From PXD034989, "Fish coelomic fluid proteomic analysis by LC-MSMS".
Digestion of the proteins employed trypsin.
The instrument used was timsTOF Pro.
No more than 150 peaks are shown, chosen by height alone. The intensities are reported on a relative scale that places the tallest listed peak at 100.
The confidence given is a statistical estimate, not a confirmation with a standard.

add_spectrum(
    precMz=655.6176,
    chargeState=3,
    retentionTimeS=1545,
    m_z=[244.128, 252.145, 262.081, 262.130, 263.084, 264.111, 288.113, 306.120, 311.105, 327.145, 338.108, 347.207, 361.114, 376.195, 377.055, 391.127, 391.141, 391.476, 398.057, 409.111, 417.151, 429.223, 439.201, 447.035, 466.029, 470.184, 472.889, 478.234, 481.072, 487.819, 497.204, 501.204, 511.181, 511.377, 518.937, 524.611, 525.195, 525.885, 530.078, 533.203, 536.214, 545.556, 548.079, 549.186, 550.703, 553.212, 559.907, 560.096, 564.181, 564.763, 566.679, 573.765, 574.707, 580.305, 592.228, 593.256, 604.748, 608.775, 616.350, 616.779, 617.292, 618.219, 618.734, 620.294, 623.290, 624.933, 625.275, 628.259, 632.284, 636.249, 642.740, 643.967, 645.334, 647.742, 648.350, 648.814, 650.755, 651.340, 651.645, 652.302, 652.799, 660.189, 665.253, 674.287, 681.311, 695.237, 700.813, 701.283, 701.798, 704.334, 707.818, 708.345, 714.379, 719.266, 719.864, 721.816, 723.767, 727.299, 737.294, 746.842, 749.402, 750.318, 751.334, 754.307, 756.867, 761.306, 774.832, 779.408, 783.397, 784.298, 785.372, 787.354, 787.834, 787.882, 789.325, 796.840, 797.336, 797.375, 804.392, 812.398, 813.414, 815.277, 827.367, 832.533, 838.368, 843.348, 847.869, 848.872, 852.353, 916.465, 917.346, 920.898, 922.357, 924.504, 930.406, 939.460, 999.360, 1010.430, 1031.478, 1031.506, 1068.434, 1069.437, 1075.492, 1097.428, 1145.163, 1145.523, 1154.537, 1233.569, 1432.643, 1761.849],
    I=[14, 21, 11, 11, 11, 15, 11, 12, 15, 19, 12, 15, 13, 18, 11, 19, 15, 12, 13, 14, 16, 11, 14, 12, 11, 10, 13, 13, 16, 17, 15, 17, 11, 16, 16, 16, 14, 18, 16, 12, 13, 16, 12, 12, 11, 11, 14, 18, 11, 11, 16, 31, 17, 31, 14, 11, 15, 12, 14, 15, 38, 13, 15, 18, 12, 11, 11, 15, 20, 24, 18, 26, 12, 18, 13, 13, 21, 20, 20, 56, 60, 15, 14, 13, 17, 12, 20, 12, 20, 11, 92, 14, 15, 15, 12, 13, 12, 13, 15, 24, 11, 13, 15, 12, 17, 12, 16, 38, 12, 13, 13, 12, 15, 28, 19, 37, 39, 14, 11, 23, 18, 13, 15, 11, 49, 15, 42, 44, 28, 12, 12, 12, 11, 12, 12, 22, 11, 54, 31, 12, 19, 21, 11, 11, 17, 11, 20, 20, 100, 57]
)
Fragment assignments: 580.305 -> y5, 651.340 -> y6 +A, 779.408 -> y8 +GA, 916.465 -> y9 +H, 1031.478 -> y10 +D, 1145.523 -> y11 +N, 616.779 -> y12 2+ +S, 652.302 -> y13 2+ +A, 1432.643 -> y14 +E, 796.840 -> y15 2+ +C[+57.0215], 533.203 -> b5, 347.207 -> y3-H2O, 564.763 -> y11-NH3 2+, 707.818 -> y14-H2O 2+, 787.834 -> y15-H2O 2+, 838.368 -> y16-H2O 2+, 244.128 -> a3, 361.114 -> C[+57.0215]EA internal, 391.127 -> TC[+57.0215]E internal, 652.799 -> y13 2+ iso1, 797.336 -> y15 2+ iso1
Likeliest peptide: DGVTC[+57.0215]EASNDHGAASQAFK (fairly high)
Mods: carbamidomethylation on C5; Calculated mass: 1963.8330 Da; Matched intensity: 25%; Backbone bonds with an ion: 10 of 18; Measured neutral mass: 1963.831 Da; Residues the ladder does not order: D1-T4, G12-A13, S15-K19